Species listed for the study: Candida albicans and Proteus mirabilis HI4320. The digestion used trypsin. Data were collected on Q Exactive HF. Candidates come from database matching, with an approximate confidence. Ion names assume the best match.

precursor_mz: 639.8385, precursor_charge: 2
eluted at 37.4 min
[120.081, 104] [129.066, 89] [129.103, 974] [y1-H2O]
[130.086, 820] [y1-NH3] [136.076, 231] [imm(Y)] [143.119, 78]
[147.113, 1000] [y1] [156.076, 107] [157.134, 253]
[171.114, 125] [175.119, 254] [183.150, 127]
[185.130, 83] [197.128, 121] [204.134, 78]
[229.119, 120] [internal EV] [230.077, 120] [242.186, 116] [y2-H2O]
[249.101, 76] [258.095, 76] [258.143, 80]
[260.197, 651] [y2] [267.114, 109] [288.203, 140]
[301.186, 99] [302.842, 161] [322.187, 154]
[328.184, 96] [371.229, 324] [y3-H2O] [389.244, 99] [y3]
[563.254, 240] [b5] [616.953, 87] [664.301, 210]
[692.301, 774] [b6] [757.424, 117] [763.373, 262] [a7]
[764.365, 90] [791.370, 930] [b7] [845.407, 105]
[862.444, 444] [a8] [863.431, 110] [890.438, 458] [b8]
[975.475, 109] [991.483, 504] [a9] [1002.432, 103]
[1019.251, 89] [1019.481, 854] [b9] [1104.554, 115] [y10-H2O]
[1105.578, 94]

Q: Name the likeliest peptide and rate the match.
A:
* RGYGEEVVELK 0.99

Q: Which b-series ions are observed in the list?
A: b5, b6, b7, b8 and b9.